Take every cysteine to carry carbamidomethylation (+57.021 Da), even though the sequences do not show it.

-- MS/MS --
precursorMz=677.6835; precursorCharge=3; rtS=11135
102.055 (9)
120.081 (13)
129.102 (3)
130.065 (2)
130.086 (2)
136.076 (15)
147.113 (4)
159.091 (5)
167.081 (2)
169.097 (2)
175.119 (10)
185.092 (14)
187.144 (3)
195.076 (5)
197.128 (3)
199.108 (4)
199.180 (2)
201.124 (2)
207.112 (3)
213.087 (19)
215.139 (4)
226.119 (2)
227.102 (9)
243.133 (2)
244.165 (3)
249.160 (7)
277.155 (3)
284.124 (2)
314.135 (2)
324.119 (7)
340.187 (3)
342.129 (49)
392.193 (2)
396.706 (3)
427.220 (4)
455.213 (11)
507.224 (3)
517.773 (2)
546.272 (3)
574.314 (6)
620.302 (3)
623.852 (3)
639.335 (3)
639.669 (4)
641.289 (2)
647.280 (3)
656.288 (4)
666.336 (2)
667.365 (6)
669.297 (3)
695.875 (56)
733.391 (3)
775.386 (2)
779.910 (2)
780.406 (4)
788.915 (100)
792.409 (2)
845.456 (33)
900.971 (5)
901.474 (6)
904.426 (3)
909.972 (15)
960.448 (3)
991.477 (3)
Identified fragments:
ion	m/z
y1	175.119
y6	792.409
y6^2	396.706
y8^2	517.773
y9^2	574.314
y10^2	623.852
y11^2	667.365
y12^2	695.875
y13^2	788.915
y14^2	845.456
y15^2	909.972
y16^3	639.335
b2	213.087
b3	342.129
b4	455.213
b5	641.289
y6-17	775.386
y7-17	904.426
y13-18^2	779.910
y13-17^2	780.406
y15-18^2	900.971
b2-18	195.076
b3-18	324.119
a2	185.092
a3	314.135
a4	427.220
internal-PE-28	199.108
internal-EL-28	215.139
internal-PE	227.102
internal-EL	243.133
internal-PEL	340.187
imm E	102.055
imm Y	136.076
imm W	159.091
y16^3+i	639.669
y15-18^2+i	901.474
Proposed sequence: DPELWGSVLLESNPYRR, 0.99
Formula: C91H139N25O28; Calculated monoisotopic mass: 2030.0221 Da; Precursor error: +3.2 ppm; Cleavages seen: 11 of 16; Observed mass: 2030.029 Da; Order not shown by the fragments: L10-E11, S12-R16

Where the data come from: The sample was obtained from Homo sapiens. The sample: material: colorectal tissue, microdissected cells (FFPE); clinical group: adenoma. Digestion protease: trypsin. Method used for fragmentation: HCD.